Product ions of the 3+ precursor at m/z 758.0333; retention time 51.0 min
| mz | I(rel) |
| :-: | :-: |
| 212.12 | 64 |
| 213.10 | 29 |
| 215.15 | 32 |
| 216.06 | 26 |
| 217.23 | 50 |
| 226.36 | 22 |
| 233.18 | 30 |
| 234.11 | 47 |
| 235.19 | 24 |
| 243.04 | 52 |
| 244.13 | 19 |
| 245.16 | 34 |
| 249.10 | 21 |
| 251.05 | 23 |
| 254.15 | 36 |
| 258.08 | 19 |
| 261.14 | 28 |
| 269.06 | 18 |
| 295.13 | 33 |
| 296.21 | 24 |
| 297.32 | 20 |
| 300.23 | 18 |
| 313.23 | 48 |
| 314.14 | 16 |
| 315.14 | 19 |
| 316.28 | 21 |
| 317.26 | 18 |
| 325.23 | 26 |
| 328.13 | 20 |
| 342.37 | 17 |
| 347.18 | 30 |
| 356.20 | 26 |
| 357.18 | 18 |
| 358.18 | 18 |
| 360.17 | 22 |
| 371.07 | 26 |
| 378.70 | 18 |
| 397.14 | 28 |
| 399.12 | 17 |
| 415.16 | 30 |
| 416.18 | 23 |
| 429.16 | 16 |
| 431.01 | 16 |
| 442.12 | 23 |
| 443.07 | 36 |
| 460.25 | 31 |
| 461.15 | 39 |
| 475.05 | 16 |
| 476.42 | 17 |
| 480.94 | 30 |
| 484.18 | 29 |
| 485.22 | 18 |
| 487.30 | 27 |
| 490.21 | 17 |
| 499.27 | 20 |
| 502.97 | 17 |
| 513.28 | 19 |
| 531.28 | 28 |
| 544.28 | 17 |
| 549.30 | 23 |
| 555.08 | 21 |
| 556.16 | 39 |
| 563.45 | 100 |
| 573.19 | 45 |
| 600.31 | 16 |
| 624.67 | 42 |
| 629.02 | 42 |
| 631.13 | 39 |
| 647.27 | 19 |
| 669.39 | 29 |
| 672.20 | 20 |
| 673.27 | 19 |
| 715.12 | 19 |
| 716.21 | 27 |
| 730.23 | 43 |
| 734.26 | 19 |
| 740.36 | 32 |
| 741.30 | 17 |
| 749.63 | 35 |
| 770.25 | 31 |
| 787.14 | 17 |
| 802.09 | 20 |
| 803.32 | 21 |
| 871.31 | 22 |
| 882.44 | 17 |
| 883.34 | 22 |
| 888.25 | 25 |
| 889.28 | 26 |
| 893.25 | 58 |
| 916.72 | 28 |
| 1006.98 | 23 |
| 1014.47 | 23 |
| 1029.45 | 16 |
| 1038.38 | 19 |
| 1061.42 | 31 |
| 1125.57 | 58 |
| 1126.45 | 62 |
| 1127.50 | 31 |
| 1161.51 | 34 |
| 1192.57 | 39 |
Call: GAPNTFIVTDMPFM[Oxidation]SYHLSK
Assignment confidence: fairly confident
Not ruled out: none close
Mass error: +3.4 ppm; Organism: Bacillus subtilis; Measured neutral mass: 2271.078 Da; Order taken from the database: G1-T5, F6-D10, P12-M14, S19-K20
Annotated peaks: 234.11 -> y(2); 347.18 -> y(3); 484.18 -> y(4); 647.27 -> y(5); 734.26 -> y(6); 1125.57 -> y(9); 563.45 -> y(9)(2+); 629.02 -> y(10)(2+); 916.72 -> y(15)(2+); 770.25 -> b(14)(2+)

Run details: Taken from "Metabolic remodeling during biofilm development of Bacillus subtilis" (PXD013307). The sample was sourced from Bacillus subtilis subsp. subtilis NCIB 3610 = ATCC 6051 = DSM 10. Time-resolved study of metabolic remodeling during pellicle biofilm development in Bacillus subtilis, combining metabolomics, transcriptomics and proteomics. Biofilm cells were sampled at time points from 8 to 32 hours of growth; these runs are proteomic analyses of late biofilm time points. Conditions of this sample: strain: NCIB 3610; material: pellicle biofilm cells; time: 28 h. Enzyme: trypsin. The technique used to fragment the peptides was HCD. Fragments were measured at unit resolution, so match them within 0.5 m/z.